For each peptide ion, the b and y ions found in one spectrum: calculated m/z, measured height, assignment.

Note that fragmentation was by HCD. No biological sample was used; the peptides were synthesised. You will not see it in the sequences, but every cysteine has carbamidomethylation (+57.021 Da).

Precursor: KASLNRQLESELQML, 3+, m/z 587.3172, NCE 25
```
132.102 ... 21 <y1>
200.139 ... 1 <b2>
263.142 ... 26 <y2>
391.201 ... 1 <y3>
456.275 ... 2 <b8++>
504.285 ... 1 <y4>
520.796 ... 3 <b9++>
564.312 ... 2 <b10++>
628.833 ... 28 <b11++>
685.375 ... 29 <b12++>
749.405 ... 100 <b13++>
814.925 ... 30 <b14++>
816.425 ... 1 <y14++>
```

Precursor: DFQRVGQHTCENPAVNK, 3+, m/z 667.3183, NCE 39
```
147.113 ... 33 <y1>
216.134 ... 4 <y4++>
261.156 ... 48 <y2>
263.103 ... 4 <b2>
360.224 ... 8 <y3>
484.738 ... 13 <b8++>
528.314 ... 13 <y5>
535.262 ... 10 <b9++>
547.262 ... 17 <b4>
615.278 ... 12 <b10++>
642.357 ... 4 <y6>
646.331 ... 10 <b5>
679.799 ... 29 <b11++>
703.352 ... 10 <b6>
736.820 ... 100 <b12++>
785.347 ... 17 <b13++>
805.397 ... 5 <y14++>
831.411 ... 47 <b7>
931.430 ... 6 <y8>
968.470 ... 17 <b8>
1069.517 ... 5 <b9>
1472.634 ... 4 <b12>
```

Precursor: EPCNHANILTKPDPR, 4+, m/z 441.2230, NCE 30
```
175.119 ... 8 <y1>
242.629 ... 6 <y4++>
272.172 ... 100 <y2>
306.677 ... 4 <y5++>
357.201 ... 4 <y6++>
413.743 ... 5 <y7++>
421.239 ... 3 <y11+++>
459.253 ... 3 <y12+++>
470.285 ... 2 <y8++>
484.251 ... 24 <y4>
512.596 ... 3 <y13+++>
562.825 ... 3 <y10++>
612.346 ... 9 <y5>
631.354 ... 1 <y11++>
713.394 ... 9 <y6>
826.478 ... 1 <y7>
```

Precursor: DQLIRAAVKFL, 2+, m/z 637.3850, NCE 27
```
132.102 ... 2 <y1>
244.093 ... 17 <b2>
279.170 ... 41 <y2>
349.203 ... 1 <b6++>
357.177 ... 8 <b3>
384.722 ... 3 <b7++>
407.265 ... 22 <y3>
434.256 ... 2 <b8++>
470.261 ... 2 <b4>
498.303 ... 7 <b9++>
506.334 ... 3 <y4>
515.842 ... 2 <y9++>
571.838 ... 100 <b10++>
577.371 ... 1 <y5>
579.872 ... 18 <y10++>
626.362 ... 2 <b5>
648.408 ... 1 <y6>
697.399 ... 3 <b6>
768.436 ... 16 <b7>
804.509 ... 3 <y7>
867.505 ... 68 <b8>
917.593 ... 4 <y8>
995.600 ... 49 <b9>
1030.677 ... 5 <y9>
```

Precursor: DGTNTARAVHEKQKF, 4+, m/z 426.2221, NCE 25
```
166.086 ... 22 <y1>
173.056 ... 14 <b2>
274.103 ... 3 <b3>
294.181 ... 5 <y2>
340.192 ... 5 <y5++>
381.552 ... 3 <y9+++>
405.232 ... 16 <y10+++>
438.914 ... 28 <y11+++>
476.928 ... 100 <y12+++>
493.775 ... 2 <y8++>
510.611 ... 78 <y13+++>
512.934 ... 6 <b14+++>
529.618 ... 58 <y14+++>
550.335 ... 5 <y4>
607.344 ... 5 <y10++>
657.867 ... 7 <y11++>
679.377 ... 6 <y5>
714.889 ... 7 <y12++>
```

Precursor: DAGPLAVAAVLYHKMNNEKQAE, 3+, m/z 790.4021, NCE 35
```
148.060 ... 26 <y1>
187.071 ... 85 <b2>
219.098 ... 10 <y2>
244.093 ... 41 <b3>
341.146 ... 43 <b4>
347.156 ... 34 <y3>
454.230 ... 36 <b5>
475.251 ... 45 <y4>
525.267 ... 39 <b6>
546.261 ... 5 <y9++>
604.294 ... 10 <y5>
614.791 ... 18 <y10++>
624.335 ... 11 <b7>
695.372 ... 3 <b8>
696.322 ... 15 <y11++>
718.337 ... 9 <y6>
752.864 ... 23 <y12++>
802.398 ... 22 <y13++>
826.435 ... 3 <b16++>
832.380 ... 13 <y7>
837.917 ... 39 <y14++>
873.436 ... 100 <y15++>
922.970 ... 84 <y16++>
958.488 ... 94 <y17++>
963.420 ... 17 <y8>
1015.030 ... 26 <y18++>
1063.557 ... 17 <y19++>
1091.515 ... 21 <y9>
1092.068 ... 16 <y20++>
1228.574 ... 21 <y10>
1391.637 ... 10 <y11>
1504.721 ... 3 <y12>
```

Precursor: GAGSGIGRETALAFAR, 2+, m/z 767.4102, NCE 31
```
129.066 ... 6 <b2>
175.119 ... 100 <y1>
186.087 ... 7 <b3>
246.156 ... 14 <y2>
273.119 ... 7 <b4>
330.141 ... 13 <b5>
393.224 ... 14 <y3>
443.225 ... 6 <b6>
443.723 ... 2 <b10++>
464.262 ... 19 <y4>
479.241 ... 12 <b11++>
517.791 ... 4 <y9++>
535.783 ... 11 <b12++>
546.301 ... 6 <y10++>
571.302 ... 10 <b13++>
577.346 ... 10 <y5>
602.844 ... 5 <y11++>
631.354 ... 10 <y12++>
644.836 ... 4 <b14++>
648.383 ... 12 <y6>
656.347 ... 11 <b8>
674.870 ... 4 <y13++>
680.354 ... 2 <b15++>
703.381 ... 9 <y14++>
738.900 ... 6 <y15++>
749.430 ... 34 <y7>
785.390 ... 10 <b9>
878.473 ... 22 <y8>
886.438 ... 3 <b10>
957.475 ... 12 <b11>
1070.559 ... 13 <b12>
1091.596 ... 2 <y10>
1141.596 ... 26 <b13>
1288.664 ... 11 <b14>
1359.702 ... 21 <b15>
```

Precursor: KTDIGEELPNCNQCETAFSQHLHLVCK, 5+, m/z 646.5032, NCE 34
```
147.113 ... 17 <y1>
173.092 ... 7 <b3++>
230.150 ... 3 <b2>
258.145 ... 4 <b5++>
307.143 ... 73 <y2>
345.177 ... 9 <b3>
387.187 ... 6 <b7++>
406.212 ... 23 <y3>
423.557 ... 3 <y10+++>
453.753 ... 7 <y7++>
458.261 ... 15 <b4>
515.282 ... 10 <b5>
517.782 ... 2 <y8++>
519.296 ... 18 <y4>
561.298 ... 24 <y9++>
629.293 ... 5 <b11++>
634.832 ... 33 <y10++>
644.325 ... 37 <b6>
656.355 ... 30 <y5>
670.351 ... 28 <y11++>
720.874 ... 28 <y12++>
769.439 ... 14 <y6>
773.368 ... 100 <b7>
781.686 ... 16 <y19+++>
785.396 ... 16 <y13++>
865.411 ... 9 <y14++>
886.452 ... 35 <b8>
906.498 ... 12 <y7>
929.440 ... 4 <y15++>
1034.556 ... 5 <y8>
1066.477 ... 3 <y17++>
1121.588 ... 8 <y9>
1268.657 ... 5 <y10>
```

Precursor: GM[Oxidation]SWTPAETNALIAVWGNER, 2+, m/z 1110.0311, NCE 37
```
175.119 ... 35 <y1>
205.064 ... 49 <b2>
292.096 ... 42 <b3>
304.162 ... 9 <y2>
418.204 ... 5 <y3>
475.226 ... 42 <y4>
579.223 ... 4 <b5>
661.305 ... 80 <y5>
760.374 ... 33 <y6>
831.411 ... 80 <y7>
944.495 ... 38 <y8>
1057.579 ... 30 <y9>
1128.616 ... 20 <y10>
1242.659 ... 21 <y11>
1343.707 ... 36 <y12>
1472.749 ... 12 <y13>
1543.786 ... 12 <y14>
1640.839 ... 100 <y15>
1741.887 ... 12 <y16>
```

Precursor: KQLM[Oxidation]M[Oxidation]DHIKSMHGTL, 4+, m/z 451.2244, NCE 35
```
132.102 ... 100 <y1>
233.150 ... 15 <y2>
257.161 ... 10 <b2>
370.245 ... 28 <b3>
387.202 ... 7 <y7++>
427.230 ... 6 <y4>
458.704 ... 15 <b7++>
504.909 ... 7 <b12+++>
523.916 ... 19 <b13+++>
557.599 ... 15 <b14+++>
558.270 ... 13 <y5>
569.787 ... 7 <y10++>
579.294 ... 6 <b9++>
643.305 ... 15 <y11++>
716.823 ... 7 <y12++>
773.397 ... 7 <y7>
```

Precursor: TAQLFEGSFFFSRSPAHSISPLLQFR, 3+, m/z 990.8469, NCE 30
```
173.092 ... 23 <b2>
175.119 ... 24 <y1>
301.151 ... 83 <b3>
414.235 ... 34 <b4>
561.303 ... 9 <b5>
599.341 ... 9 <y10++>
683.385 ... 8 <y12++>
690.346 ... 4 <b6>
747.367 ... 3 <b7>
773.467 ... 24 <y6>
804.952 ... 6 <y14++>
848.468 ... 14 <y15++>
860.499 ... 35 <y7>
955.963 ... 9 <b17++>
995.536 ... 27 <y17++>
999.479 ... 9 <b18++>
1060.615 ... 35 <y9>
1069.071 ... 24 <y18++>
1112.587 ... 20 <y19++>
1141.097 ... 94 <y20++>
1205.619 ... 83 <y21++>
1279.153 ... 100 <y22++>
1335.695 ... 46 <y23++>
1365.764 ... 8 <y12>
1399.724 ... 9 <y24++>
```

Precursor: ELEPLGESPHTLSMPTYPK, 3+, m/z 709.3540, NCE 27
```
147.113 ... 3 <y1>
243.134 ... 15 <b2>
244.166 ... 13 <y2>
372.177 ... 6 <b3>
407.229 ... 1 <y3>
587.800 ... 6 <y10++>
605.329 ... 6 <y5>
636.326 ... 7 <y11++>
679.842 ... 8 <y12++>
736.370 ... 1 <y6>
744.364 ... 5 <y13++>
772.874 ... 45 <y14++>
823.402 ... 5 <y7>
829.416 ... 14 <y15++>
877.943 ... 100 <y16++>
936.486 ... 3 <y8>
942.464 ... 11 <y17++>
1037.534 ... 3 <y9>
1271.645 ... 6 <y11>
1358.677 ... 1 <y12>
```